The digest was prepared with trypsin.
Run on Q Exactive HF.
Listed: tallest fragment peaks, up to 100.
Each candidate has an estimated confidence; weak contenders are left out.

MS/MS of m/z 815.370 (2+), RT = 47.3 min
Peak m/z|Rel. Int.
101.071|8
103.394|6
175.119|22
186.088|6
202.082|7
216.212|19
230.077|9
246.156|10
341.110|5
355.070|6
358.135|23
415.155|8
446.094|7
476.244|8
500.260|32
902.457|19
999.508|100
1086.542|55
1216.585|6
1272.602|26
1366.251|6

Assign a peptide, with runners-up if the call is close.
NDQGESPPSEITEAR
How sure: 99%

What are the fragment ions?
175.119 (y1), 246.156 (y2), 476.244 (y4), 902.457 (y8), 999.508 (y9), 500.260 (y9^2), 1086.542 (y10), 1272.602 (y12), 230.077 (b2), 358.135 (b3), 415.155 (b4), 341.110 (b3-NH3), 202.082 (a2), 186.088 (internal-QG), 101.071 (Q immonium)

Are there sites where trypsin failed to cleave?
Missed sites: 0.

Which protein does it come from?
Contactin-1 (CNTN1, A0A2B4R631), residues 131 to 145.